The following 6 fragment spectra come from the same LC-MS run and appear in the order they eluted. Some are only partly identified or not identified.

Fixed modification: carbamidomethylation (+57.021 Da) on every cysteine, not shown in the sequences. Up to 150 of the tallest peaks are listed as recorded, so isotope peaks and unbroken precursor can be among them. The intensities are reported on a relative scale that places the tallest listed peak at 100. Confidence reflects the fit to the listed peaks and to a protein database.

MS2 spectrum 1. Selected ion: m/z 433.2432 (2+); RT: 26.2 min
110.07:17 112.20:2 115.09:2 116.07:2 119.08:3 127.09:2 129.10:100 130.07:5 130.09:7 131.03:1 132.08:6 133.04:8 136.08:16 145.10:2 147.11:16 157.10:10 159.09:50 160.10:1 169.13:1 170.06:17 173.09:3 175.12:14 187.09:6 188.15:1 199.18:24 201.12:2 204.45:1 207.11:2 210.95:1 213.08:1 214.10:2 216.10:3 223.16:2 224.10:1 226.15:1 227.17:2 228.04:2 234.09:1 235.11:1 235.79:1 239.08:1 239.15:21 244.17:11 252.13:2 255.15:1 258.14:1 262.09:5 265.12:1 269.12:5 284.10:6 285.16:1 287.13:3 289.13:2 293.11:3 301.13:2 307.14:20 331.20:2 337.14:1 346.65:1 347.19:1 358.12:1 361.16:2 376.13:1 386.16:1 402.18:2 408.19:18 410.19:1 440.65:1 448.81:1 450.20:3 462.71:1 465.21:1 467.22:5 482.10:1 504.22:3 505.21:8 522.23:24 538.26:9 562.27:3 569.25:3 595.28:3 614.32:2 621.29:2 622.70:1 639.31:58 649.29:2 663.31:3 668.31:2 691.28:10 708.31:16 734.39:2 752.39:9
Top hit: IITAYER
Confidence in the match: 85%
Alternatives: nothing close
Calculated mass: 864.4705 Da; Precursor mass error: +1.5 ppm; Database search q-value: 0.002
Ion assignments:
136.08: imm. Y
175.12: y1
199.18: a2
227.17: b2
287.13: y2-NH3
450.20: y3-NH3
467.22: y3
538.26: y4
621.29: y5-H2O
639.31: y5
734.39: y6-H2O
752.39: y6

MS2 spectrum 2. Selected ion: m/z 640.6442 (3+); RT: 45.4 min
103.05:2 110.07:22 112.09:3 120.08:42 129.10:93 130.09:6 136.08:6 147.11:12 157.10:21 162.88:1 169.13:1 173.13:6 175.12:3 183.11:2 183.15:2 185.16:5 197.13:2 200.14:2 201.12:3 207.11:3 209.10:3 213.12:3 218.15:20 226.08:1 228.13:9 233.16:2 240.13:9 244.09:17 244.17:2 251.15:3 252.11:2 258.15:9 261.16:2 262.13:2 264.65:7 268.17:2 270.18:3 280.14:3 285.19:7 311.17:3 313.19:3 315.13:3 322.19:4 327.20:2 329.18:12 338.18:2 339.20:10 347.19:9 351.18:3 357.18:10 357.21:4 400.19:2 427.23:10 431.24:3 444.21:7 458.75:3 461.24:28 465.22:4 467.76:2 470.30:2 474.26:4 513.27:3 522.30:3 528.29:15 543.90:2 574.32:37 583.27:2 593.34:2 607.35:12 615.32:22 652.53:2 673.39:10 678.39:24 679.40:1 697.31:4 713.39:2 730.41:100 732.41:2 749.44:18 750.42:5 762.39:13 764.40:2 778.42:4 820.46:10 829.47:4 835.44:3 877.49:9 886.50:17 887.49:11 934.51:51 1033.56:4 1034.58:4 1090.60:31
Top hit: VTHNMGGLGGSFFSPGQAR
Confidence in the match: 95%
Alternatives: nothing close
Calculated mass: 1918.9108 Da; Precursor mass error: -0.0 ppm; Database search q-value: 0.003
Ion assignments:
110.07: imm. H
112.09: imm. R-NH3
120.08: imm. F
173.13: a2
175.12: y1
183.11: b2-H2O
201.12: b2
264.65: y5^2
338.18: b3
431.24: y4
528.29: y5
615.32: y6
697.31: b7
762.39: y7
Further peaks fit a co-eluting peptide: GVTVIHAAAGGVGVGVINEAK, charge 3, m/z 640.36; its peaks: y1 147.11, b2 157.10, y2 218.15, b3 258.15, y3 347.19, b4 357.21, y4 461.24, b5 470.30, y5 574.32, b6 607.35, y6 673.39, b7 678.39, y7 730.41, b9 820.46, y8 829.47, b10 877.49, y9 886.50, b11 934.51, b13 1090.60

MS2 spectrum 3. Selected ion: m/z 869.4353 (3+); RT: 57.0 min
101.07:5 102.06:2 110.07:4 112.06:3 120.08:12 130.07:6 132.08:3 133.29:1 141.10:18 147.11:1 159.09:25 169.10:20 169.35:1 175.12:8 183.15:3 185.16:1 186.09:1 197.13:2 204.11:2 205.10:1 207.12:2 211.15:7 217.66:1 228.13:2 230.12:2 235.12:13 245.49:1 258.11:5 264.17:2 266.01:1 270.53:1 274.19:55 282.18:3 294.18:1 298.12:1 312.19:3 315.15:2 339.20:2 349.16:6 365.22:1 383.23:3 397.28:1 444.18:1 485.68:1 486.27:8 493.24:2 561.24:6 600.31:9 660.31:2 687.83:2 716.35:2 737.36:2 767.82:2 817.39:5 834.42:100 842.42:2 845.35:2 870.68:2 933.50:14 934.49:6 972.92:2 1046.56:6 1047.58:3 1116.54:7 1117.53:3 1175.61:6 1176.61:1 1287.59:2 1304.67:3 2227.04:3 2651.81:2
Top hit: unidentified
Some peaks fit a peptide that may have been co-isolated: APLTGFENTANWQEIVPHNPDVR, charge 3, m/z 869.10; its peaks: b2 169.10, y1 175.12, y2 274.19, b3 282.18, b4 383.23, y4 486.27, y5 600.31, y7 834.42, b11 1116.54

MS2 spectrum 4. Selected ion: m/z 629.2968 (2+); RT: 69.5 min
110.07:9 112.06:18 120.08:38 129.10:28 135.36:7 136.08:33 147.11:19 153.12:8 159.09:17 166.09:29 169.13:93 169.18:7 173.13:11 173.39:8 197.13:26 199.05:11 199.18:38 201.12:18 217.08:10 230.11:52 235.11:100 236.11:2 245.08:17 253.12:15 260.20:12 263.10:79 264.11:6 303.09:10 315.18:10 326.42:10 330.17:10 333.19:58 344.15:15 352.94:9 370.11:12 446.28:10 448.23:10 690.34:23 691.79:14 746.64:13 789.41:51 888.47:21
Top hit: not identified

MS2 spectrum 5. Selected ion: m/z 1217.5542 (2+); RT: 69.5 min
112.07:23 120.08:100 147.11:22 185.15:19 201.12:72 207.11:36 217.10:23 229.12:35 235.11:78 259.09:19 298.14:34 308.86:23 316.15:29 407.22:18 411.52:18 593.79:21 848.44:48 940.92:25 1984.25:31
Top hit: DISFEEDFSSVCGLTQTELEK
Confidence in the match: 60%
Alternatives: nothing close
Ion assignments:
120.08: imm. F
147.11: y1
201.12: a2
207.11: internal SF-CO
217.10: internal SF-H2O
229.12: b2
235.11: internal SF
259.09: internal EE
298.14: b3-H2O
316.15: b3
848.44: y7

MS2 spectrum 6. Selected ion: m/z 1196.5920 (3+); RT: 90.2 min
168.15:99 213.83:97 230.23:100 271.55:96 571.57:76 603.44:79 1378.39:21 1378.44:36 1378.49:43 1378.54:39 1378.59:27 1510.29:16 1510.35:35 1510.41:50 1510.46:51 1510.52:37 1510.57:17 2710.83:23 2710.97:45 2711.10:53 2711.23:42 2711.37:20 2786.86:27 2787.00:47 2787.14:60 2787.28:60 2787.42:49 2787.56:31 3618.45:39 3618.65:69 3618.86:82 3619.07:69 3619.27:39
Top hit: unassigned

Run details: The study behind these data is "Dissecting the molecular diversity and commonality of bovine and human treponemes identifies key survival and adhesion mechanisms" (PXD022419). Sample conditions: organism: Treponema pedis; material: cell pellet. Proteolysis: trypsin. The experiment used Q Exactive as its mass spectrometer.